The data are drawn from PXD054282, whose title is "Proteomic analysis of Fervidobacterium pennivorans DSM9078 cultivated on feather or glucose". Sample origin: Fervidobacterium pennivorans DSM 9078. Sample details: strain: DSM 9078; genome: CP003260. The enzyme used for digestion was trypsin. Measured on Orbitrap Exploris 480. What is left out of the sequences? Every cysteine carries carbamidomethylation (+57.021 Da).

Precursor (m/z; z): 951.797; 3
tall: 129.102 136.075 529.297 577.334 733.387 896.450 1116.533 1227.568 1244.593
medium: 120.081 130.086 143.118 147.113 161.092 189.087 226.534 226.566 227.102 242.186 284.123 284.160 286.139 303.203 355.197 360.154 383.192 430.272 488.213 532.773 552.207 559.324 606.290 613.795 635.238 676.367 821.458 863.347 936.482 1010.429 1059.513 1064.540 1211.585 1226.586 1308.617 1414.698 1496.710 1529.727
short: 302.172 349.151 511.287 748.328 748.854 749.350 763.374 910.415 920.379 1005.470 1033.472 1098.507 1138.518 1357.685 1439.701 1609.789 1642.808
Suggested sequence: TSIKFPFDQM(+15.99)LDGIQGYYGFPEGVK, very strong
Monoisotopic mass: 2852.3731 Da | Matched intensity: 87% | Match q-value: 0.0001 | From protein: ABC-type dipeptide transport system, periplasmic component (Ferpe_1462, H9UDD8) | Protein positions: 577-601 | Observed mass: 2852.369 Da | Order not shown by the fragments: T1-S2, K4-F5, P6-F7, P21-E22, G23-V24
Interpreted peaks: 120.081 immonium F | 129.102 y1-H2O | 130.086 y1-NH3 | 136.075 immonium Y | 147.113 y1 | 161.092 a2 | 189.087 b2 | 227.102 int. PE | 242.186 int. IK | 284.123 int. PEG | 284.160 b3-H2O | 286.139 int. LDG | 302.172 b3 | 303.203 y3 | 349.151 int. QGY | 360.154 int. PFD | 383.192 int. PEGV | 488.213 int. PFDQ | 511.287 y5-H2O | 529.297 y5 | 532.773 b9^2 | 559.324 b5-H2O | 577.334 b5 | 606.290 b10^2 | 613.795 y11-H2O^2 | 676.367 y6 | 733.387 y7 | 748.328 int. PFDQM(+15.99)L | 748.854 b13^2 | 749.350 b13^2+i | 821.458 b7 | 896.450 y8 | 936.482 b8 | 1059.513 y9 | 1064.540 b9 | 1116.533 y10 | 1211.585 b10 | 1226.586 y11-H2O | 1227.568 y11-NH3 | 1244.593 y11 | 1357.685 y12 | 1414.698 y13 | 1496.710 b13 | 1529.727 y14 | 1609.789 b14 | 1642.808 y15